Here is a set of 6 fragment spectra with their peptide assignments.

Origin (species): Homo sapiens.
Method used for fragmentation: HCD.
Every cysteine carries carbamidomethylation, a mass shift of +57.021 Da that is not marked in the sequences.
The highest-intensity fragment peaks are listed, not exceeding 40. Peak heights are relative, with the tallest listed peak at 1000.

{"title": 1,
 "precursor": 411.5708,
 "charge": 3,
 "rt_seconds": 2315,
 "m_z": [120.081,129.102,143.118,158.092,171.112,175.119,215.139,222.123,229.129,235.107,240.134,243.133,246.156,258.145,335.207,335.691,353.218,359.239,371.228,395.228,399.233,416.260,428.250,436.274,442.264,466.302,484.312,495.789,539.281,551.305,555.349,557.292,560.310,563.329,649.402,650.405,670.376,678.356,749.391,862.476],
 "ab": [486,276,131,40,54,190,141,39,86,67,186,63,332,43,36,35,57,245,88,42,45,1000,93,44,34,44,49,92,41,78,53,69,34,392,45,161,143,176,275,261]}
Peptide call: ELKLADFGLAR (confidence 99%)
Explained peaks: 175.119 (y1), 246.156 (y2), 359.239 (y3), 416.260 (y4), 563.329 (y5), 678.356 (y6), 749.391 (y7), 862.476 (y8), 495.789 (y9²⁺), 243.133 (b2), 371.228 (b3), 484.312 (b4), 555.349 (b5), 670.376 (b6), 335.691 (b6²⁺), 158.092 (y1-NH3), 229.129 (y2-NH3), 399.233 (y4-NH3), 353.218 (b3-H2O), 466.302 (b4-H2O), 215.139 (a2), 143.118 (internal-GL-CO), 171.112 (internal-GL), 428.250 (internal-KLAD), 120.081 (imm F)

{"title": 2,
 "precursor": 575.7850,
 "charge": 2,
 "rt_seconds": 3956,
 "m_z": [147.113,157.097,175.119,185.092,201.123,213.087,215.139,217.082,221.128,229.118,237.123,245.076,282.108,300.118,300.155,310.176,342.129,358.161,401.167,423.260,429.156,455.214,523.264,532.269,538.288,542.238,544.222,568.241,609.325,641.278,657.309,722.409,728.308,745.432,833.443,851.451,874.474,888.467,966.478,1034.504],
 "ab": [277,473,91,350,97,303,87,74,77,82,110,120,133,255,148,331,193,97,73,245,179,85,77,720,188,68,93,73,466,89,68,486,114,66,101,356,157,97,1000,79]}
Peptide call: SPDQ(deam)LADLYK (confidence 99%)
Explained peaks: 147.113 (y1), 310.176 (y2), 423.260 (y3), 538.288 (y4), 609.325 (y5), 722.409 (y6), 851.451 (y7), 966.478 (y8), 532.269 (y9²⁺), 185.092 (b2), 300.118 (b3), 728.308 (b7), 833.443 (y7-H2O), 523.264 (y9-H2O²⁺), 282.108 (b3-H2O), 157.097 (a2), 201.123 (internal-DL-CO), 213.087 (internal-PD), 217.082 (internal-DQ(deam)-CO), 229.118 (internal-DL), 245.076 (internal-DQ(deam)), 300.155 (internal-LAD), 342.129 (internal-PDQ(deam)), 358.161 (internal-DQ(deam)L), 455.214 (internal-PDQ(deam)L), 641.278 (internal-PDQ(deam)LAD)

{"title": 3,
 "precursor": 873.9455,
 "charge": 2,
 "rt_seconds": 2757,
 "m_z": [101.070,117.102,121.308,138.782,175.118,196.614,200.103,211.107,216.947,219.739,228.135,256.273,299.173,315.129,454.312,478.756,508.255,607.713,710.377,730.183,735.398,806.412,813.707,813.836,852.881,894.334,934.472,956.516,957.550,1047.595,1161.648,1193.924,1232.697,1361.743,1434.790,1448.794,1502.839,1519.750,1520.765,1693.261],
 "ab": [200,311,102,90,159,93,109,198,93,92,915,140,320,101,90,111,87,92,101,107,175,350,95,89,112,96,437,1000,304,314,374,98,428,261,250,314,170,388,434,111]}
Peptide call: VQASEANLQAAQDFVR (confidence 90%)
Explained peaks: 175.118 (y1), 806.412 (y7), 934.472 (y8), 1519.750 (y14), 228.135 (b2), 299.173 (b3), 211.107 (b2-NH3), 315.129 (internal-EAN), 101.070 (imm Q), 1520.765 (y14 iso1)

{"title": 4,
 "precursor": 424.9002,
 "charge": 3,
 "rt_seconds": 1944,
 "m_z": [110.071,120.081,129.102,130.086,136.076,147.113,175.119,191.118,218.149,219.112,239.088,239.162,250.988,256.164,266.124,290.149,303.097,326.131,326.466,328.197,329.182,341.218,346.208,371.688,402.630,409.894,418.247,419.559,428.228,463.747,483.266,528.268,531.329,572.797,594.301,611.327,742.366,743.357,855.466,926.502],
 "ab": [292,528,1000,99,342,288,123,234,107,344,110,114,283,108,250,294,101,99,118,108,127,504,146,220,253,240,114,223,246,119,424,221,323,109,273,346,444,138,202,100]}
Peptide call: KFAALMQHQAK (confidence 99%)
Explained peaks: 147.113 (y1), 218.149 (y2), 346.208 (y3), 483.266 (y4), 611.327 (y5), 742.366 (y6), 371.688 (y6²⁺), 428.228 (y7²⁺), 463.747 (y8²⁺), 572.797 (y10²⁺), 418.247 (b4), 531.329 (b5), 528.268 (b9²⁺), 129.102 (y1-H2O), 130.086 (y1-NH3), 328.197 (y3-H2O), 329.182 (y3-NH3), 594.301 (y5-NH3), 191.118 (internal-FA-CO), 219.112 (internal-FA), 256.164 (internal-AAL), 266.124 (internal-QH), 290.149 (internal-FAA), 110.071 (imm H), 120.081 (imm F)

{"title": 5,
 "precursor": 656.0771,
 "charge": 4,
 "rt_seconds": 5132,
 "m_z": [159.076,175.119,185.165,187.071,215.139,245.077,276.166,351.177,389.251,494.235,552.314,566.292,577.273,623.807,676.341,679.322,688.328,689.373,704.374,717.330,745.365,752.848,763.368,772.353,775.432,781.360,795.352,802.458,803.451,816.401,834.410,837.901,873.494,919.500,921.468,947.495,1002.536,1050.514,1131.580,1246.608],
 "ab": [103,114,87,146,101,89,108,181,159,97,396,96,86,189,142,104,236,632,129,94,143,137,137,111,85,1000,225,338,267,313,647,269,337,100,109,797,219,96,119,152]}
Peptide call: VNHPQ(deam)VSALLGEEDEEALHYLTR (confidence 95%); VN(deam)HPQVSALLGEEDEEALHYLTR (confidence 5%)
Same sequence; the site is what is uncertain.
Explained peaks, taking the likeliest candidate: 175.119 (y1), 276.166 (y2), 389.251 (y3), 552.314 (y4), 689.373 (y5), 802.458 (y6), 873.494 (y7), 1002.536 (y8), 1131.580 (y9), 566.292 (y9²⁺), 1246.608 (y10), 623.807 (y10²⁺), 688.328 (y11²⁺), 752.848 (y12²⁺), 781.360 (y13²⁺), 837.901 (y14²⁺), 351.177 (b3), 577.273 (b5), 676.341 (b6), 763.368 (b7), 834.410 (b8), 947.495 (b9), 816.401 (b22³⁺), 679.322 (y11-H2O²⁺), 772.353 (y13-H2O²⁺), 745.365 (b7-H2O), 919.500 (a9), 159.076 (internal-SA), 187.071 (internal-GE), 215.139 (internal-LT), 245.077 (internal-ED)

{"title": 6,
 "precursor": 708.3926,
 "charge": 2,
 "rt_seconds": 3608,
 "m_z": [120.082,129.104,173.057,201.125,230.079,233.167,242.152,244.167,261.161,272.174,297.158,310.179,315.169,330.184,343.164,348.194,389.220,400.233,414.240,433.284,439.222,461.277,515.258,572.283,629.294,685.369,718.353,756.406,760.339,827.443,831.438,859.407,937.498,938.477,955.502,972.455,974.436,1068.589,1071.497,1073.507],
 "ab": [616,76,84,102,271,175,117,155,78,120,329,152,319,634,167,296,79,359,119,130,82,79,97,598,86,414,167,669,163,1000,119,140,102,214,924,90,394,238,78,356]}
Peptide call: LSFIQAALGDQPR (confidence 99%)
Explained peaks: 272.174 (y2), 400.233 (y3), 515.258 (y4), 572.283 (y5), 685.369 (y6), 756.406 (y7), 827.443 (y8), 955.502 (y9), 1068.589 (y10), 201.125 (b2), 348.194 (b3), 461.277 (b4), 937.498 (y9-H2O), 938.477 (y9-NH3), 330.184 (b3-H2O), 433.284 (a4), 173.057 (internal-GD), 233.167 (internal-FI-CO), 242.152 (internal-IQ), 261.161 (internal-FI), 389.220 (internal-FIQ), 120.082 (imm F)